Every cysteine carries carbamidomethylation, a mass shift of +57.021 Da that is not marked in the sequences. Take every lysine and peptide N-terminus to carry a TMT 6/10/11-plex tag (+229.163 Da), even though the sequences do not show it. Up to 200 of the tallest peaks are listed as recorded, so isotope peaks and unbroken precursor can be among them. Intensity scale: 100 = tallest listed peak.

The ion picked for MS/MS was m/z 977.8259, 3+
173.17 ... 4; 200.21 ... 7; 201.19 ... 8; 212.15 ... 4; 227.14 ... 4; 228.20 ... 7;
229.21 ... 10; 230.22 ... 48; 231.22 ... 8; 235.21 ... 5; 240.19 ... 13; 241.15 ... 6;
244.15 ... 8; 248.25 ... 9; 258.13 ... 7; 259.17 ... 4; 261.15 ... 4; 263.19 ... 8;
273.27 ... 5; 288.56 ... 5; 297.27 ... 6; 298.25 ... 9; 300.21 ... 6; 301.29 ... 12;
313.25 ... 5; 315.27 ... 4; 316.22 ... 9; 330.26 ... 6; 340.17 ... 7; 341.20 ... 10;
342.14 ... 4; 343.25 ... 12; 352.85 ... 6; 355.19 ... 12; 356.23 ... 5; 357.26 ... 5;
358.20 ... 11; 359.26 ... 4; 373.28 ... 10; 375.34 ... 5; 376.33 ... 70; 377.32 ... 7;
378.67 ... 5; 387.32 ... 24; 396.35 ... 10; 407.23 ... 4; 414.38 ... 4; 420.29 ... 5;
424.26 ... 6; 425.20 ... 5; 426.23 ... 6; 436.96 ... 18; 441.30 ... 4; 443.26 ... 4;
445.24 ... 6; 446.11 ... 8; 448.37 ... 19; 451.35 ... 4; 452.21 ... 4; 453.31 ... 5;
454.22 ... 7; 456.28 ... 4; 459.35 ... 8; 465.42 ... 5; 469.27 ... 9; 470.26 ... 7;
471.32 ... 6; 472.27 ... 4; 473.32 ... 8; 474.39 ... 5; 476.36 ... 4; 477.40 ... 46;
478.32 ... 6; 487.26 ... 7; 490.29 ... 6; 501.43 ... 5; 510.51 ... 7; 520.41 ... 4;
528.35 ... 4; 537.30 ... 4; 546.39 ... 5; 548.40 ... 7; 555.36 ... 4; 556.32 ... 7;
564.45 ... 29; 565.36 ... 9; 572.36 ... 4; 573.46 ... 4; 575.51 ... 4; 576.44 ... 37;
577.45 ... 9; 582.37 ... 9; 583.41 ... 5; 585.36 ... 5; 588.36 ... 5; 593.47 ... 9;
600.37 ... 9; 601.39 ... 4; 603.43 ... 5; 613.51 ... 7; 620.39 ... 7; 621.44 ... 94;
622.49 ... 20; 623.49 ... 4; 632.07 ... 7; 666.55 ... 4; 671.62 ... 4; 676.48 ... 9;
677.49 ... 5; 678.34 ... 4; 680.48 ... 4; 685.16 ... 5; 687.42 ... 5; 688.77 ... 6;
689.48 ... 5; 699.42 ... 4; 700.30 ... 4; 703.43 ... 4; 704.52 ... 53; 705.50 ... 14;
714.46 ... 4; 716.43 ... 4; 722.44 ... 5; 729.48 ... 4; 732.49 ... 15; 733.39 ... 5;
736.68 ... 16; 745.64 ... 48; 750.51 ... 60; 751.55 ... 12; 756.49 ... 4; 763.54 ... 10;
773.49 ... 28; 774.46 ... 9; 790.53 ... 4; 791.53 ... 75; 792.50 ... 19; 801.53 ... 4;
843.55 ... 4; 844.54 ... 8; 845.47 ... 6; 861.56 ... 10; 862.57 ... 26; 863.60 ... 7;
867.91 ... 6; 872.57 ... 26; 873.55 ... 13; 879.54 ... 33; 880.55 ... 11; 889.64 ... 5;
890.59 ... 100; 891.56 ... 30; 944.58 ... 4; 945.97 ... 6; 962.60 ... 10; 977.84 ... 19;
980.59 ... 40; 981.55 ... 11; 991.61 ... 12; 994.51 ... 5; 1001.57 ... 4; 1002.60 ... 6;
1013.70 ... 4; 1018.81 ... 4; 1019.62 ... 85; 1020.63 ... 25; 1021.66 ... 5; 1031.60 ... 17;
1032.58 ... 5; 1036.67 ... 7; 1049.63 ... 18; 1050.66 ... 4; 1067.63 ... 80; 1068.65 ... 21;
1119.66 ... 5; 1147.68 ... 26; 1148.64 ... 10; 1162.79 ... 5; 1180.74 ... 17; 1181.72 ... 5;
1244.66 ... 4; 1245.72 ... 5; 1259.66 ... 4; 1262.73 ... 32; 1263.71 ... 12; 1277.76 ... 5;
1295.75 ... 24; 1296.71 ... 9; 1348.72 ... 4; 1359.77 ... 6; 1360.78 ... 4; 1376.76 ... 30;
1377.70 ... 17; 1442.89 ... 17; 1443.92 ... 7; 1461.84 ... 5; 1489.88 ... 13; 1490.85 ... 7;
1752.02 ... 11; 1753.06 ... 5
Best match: AFQQSVEQDNLFDISTEEGSTK (high)
Modifications: only the fixed ones
Formula: C121[13C]8H201N29[15N]2O46
Calculated monoisotopic mass: 2930.4551 Da
Matched intensity: 65%
Backbone bonds with an ion: 21 of 21
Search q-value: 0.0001
Protein: Protein RRP5 homolog (PDCD11, Q14690)
Residues: 22-43
Precursor neutral mass: 2930.456 Da
Peak assignments: 273.27: a1; 301.29: b1; 376.33: y1; 377.32: y1 13C; 396.35: b5²⁺; 448.37: b2; 459.35: y2-H2O; 477.40: y2; 478.32: y2 13C; 546.39: y3-H2O; 548.40: a3; 564.45: y3; 565.36: y3 13C; 576.44: b3; 577.45: b3 13C; 603.43: y4-H2O; 621.44: y4; 622.49: y4 13C; 676.48: a4; 687.42: b4-NH3; 704.52: b4; 705.50: b4 13C; 732.49: y5-H2O; 733.39: y5-H2O 13C; 736.68: b11-H2O²⁺; 745.64: b11²⁺; 750.51: y5; 751.55: y5 13C; 763.54: a5; 773.49: b5-H2O; 791.53: b5; 792.50: b5 13C; 861.56: y6-H2O; 862.57: y6-NH3 or a6; 872.57: b6-H2O; 879.54: y6; 880.55: y6 13C; 890.59: b6; 891.56: b6 13C; 962.60: y7-H2O; 980.59: y7; 981.55: y7 13C; 991.61: a7; 1001.57: b7-H2O; 1002.60: b7-NH3; 1019.62: b7; 1020.63: b7 13C; 1049.63: y8-H2O; 1067.63: y8; 1068.65: y8 13C; 1147.68: b8; 1148.64: b8 13C; 1180.74: y9; 1181.72: y9 13C; 1244.66: b9-H2O; 1245.72: b9-NH3; 1262.73: b9; 1263.71: b9 13C; 1277.76: y10-H2O; 1295.75: y10; 1296.71: y10 13C; 1359.77: b10-NH3; 1360.78: b10-NH3 13C; 1376.76: b10; 1377.70: b10 13C; 1442.89: y11; 1443.92: y11 13C; 1489.88: b11; 1490.85: b11 13C; 1752.02: b13; 1753.06: b13 13C

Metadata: The sample derives from Homo sapiens. The digestion used trypsin. Acquired on Orbitrap Fusion with HCD. Low-resolution MS/MS; allow 0.5 m/z on fragment masses.